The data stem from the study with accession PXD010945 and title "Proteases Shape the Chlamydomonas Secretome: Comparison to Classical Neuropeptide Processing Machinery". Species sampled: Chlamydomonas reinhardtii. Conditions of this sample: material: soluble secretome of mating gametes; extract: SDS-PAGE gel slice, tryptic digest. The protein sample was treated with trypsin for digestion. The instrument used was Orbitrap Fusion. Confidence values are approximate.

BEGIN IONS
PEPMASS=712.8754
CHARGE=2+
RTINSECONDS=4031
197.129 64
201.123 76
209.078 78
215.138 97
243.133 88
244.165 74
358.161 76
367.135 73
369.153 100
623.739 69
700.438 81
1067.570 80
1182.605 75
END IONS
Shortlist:
#1 LEDYGFIQSKPK (0.90)
Modified residues: none
Chemical formula: C66H101N15O20
Monoisotopic mass: 1423.7347 Da
Error: +1.1 ppm
Matched intensity: 55%
Observed mass: 1423.736 Da
Residues the ladder does not order: L1-E2, Y4-F6, I7-K10, P11-K12
Interpreted peaks:
215.138 a(2)
243.133 b(2)
244.165 y(2)
358.161 b(3)
700.438 y(6)
1067.570 y(9)
1182.605 y(10)